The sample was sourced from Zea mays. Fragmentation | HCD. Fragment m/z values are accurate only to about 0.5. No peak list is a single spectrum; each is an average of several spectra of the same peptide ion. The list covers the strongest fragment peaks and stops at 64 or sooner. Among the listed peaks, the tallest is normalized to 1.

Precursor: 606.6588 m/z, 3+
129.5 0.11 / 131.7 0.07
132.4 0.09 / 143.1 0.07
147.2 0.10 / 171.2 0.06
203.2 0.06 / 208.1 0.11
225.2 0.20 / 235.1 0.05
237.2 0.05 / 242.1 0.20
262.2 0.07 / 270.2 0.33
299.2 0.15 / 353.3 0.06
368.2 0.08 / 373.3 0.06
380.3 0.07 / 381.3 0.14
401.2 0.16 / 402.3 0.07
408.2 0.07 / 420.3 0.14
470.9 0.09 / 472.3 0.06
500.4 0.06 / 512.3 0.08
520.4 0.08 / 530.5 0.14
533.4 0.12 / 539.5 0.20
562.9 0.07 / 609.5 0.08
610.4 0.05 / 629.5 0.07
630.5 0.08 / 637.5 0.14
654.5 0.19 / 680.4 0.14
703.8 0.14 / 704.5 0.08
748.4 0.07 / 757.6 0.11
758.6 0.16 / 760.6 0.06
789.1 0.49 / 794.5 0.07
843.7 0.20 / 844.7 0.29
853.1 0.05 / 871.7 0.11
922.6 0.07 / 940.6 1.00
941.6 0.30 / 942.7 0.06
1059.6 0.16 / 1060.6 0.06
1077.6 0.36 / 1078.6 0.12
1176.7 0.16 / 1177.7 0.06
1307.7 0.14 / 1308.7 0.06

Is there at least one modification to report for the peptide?
Negative.

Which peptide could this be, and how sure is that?
- IQGLVMVHPYFLGTDK 99%

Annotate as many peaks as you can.
y2^2: 131.7
y1: 147.2
b2-17: 225.2
b2: 242.1
y2: 262.2
b3: 299.2
y4: 420.3
y8^2: 470.9
y9-18^2: 530.5
y5: 533.4
y9^2: 539.5
y11^2: 654.5
y6: 680.4
y12^2: 703.8
y13^2: 760.6
y14^2: 789.1
y15^2: 853.1
y8: 940.6
y8 13C: 941.6
y9-18: 1059.6
y9: 1077.6
y9 13C: 1078.6
y10: 1176.7
y10 13C: 1177.7
y11: 1307.7
y11 13C: 1308.7